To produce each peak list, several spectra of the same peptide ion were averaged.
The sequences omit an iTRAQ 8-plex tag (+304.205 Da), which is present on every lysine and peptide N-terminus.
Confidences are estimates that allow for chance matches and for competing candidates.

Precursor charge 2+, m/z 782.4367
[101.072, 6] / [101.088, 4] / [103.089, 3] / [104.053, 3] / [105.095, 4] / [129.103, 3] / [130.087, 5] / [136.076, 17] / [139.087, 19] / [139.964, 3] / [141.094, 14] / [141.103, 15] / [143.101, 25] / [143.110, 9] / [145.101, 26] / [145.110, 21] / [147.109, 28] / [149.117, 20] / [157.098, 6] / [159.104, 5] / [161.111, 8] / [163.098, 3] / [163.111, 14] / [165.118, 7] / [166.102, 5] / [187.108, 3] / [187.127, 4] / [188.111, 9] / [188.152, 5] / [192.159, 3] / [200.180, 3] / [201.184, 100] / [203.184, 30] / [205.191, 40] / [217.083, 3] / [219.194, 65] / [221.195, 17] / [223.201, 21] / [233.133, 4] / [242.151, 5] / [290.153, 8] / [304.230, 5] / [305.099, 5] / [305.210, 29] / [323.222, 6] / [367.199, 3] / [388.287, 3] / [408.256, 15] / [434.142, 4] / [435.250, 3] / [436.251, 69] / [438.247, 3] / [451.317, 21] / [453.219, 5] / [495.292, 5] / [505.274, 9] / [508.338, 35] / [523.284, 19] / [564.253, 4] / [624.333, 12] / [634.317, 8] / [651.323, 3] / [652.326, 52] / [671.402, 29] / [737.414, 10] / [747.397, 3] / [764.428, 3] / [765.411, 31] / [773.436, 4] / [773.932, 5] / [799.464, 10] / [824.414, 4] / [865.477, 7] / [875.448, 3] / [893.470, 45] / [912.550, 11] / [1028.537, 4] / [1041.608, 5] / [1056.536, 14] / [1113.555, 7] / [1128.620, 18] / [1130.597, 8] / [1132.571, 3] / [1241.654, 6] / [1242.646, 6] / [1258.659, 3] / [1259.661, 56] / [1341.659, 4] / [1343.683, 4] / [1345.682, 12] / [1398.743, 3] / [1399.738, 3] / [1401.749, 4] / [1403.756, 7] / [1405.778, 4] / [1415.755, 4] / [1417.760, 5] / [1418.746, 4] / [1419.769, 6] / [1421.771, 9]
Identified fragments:
ion	m/z
immonium Q	101.07
immonium M	104.05
immonium Y	136.08
cleaved tag	305.21
a_1+	408.26
b_1+	436.25
y_1+	451.32
a_2+	495.29
b_2-H2O+	505.27
y_2+	508.34
b_2+	523.28
a_3+	624.33
b_3-H2O+	634.32
b_3+	652.33
y_3+	671.40
a_4+	737.41
b_4-H2O+	747.40
b_4+	765.41
prec-H2O++	773.44
prec-NH3++	773.93
y_4+	799.46
a_5+	865.48
b_5-H2O+	875.45
b_5+	893.47
y_5+	912.55
a_6+	1028.54
b_6+	1056.54
b_7+	1113.56
y_7+	1128.62
Plausible peptides: {"MSELQYGK": "very strong"}
Calculated mass: 1562.8588 Da; Bond coverage: 7 of 7; Protein: Chaperone protein ClpB (clpB, P63284); Organism: Escherichia coli; Order not fixed by the main ion series: none

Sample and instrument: The sample derives from Escherichia coli. The fragments were produced by HCD.